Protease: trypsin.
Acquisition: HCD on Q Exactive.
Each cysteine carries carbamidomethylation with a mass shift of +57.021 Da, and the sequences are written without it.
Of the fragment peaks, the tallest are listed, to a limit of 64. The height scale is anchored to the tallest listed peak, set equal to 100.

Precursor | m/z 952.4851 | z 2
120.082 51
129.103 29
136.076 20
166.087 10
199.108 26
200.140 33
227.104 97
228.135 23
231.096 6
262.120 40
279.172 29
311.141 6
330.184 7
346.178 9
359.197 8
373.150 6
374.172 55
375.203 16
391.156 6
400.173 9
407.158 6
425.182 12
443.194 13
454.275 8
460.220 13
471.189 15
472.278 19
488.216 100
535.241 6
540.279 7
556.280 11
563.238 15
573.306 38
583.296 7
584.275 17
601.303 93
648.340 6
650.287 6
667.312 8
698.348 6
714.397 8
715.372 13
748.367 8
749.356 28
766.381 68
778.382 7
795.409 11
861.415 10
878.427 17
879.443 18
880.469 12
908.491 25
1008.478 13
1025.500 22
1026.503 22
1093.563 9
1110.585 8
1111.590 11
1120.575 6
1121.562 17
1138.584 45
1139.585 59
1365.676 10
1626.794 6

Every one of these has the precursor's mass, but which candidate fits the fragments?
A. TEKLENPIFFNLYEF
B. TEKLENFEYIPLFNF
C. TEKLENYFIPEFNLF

The answer is TEKLENYFIPEFNLF, option C.

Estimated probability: 99%
Peak assignments: 120.082 -> immonium F, 136.076 -> immonium Y, 166.087 -> y1+, 231.096 -> b2+, 279.172 -> y2+, 359.197 -> b3+, 374.172 -> int PEF, 375.203 -> y3-H2O+, 407.158 -> int ENY, 425.182 -> int NYF, 472.278 -> b4+, 488.216 -> int PEFN, 540.279 -> y4+, 601.303 -> int PEFNL, 698.348 -> b6-NH3+, 715.372 -> b6+, 748.367 -> y6-H2O+, 749.356 -> y6-NH3+, 766.381 -> y6+, 878.427 -> b7+, 1008.478 -> b8-NH3+, 1025.500 -> b8+, 1026.503 -> b8+ isotope, 1110.585 -> a9+, 1120.575 -> b9-H2O+, 1121.562 -> b9-NH3+, 1138.584 -> b9+, 1139.585 -> b9+ isotope